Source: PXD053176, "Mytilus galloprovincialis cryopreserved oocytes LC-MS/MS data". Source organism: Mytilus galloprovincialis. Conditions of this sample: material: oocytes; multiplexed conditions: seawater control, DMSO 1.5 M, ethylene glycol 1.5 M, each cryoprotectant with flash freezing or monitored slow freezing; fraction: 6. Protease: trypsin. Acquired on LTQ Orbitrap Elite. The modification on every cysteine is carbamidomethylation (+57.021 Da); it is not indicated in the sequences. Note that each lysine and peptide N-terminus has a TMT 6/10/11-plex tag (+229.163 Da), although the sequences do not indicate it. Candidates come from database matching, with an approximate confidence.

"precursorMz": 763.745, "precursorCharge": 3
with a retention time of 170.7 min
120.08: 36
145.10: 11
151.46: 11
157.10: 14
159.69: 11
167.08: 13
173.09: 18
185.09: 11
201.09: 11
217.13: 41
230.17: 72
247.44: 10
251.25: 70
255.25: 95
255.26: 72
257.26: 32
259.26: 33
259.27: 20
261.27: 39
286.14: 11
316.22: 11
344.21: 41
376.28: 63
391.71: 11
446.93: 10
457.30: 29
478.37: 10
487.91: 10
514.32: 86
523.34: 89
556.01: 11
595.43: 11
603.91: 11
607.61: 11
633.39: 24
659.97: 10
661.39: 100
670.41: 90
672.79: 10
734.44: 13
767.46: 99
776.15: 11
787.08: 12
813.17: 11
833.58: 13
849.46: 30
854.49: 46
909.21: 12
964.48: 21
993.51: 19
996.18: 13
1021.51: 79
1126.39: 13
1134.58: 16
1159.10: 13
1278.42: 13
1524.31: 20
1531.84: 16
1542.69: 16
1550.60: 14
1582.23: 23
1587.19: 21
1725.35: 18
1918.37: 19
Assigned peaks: F immonium = 120.08, int. TA-CO = 145.10, int. SP-CO = 157.10, int. SP-H2O = 167.08, int. TA = 173.09, int. SP = 185.09, int. AE = 201.09, whole tag = 230.17, int. N[Deamidated]GL = 286.14, a1 = 316.22, b1 = 344.21, y1 = 376.28, b2 = 457.30, b3 = 514.32, y2 = 523.34, a4 = 633.39, b4 = 661.39, y3 = 670.41, y4 = 767.46, b6 = 849.46, y5 = 854.49, b7 = 964.48, a8 = 993.51, b8 = 1021.51
Match: NLGFTSN[Deamidated]GLTAESPFFK, probability 99%
Modified residues: deamidation on N7
Chemical formula: C100[13C]8H163N21[15N]2O31
Share of listed intensity explained: 55%
Backbone bonds with an ion: 12 of 16
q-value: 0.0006
Measured neutral mass: 2288.213 Da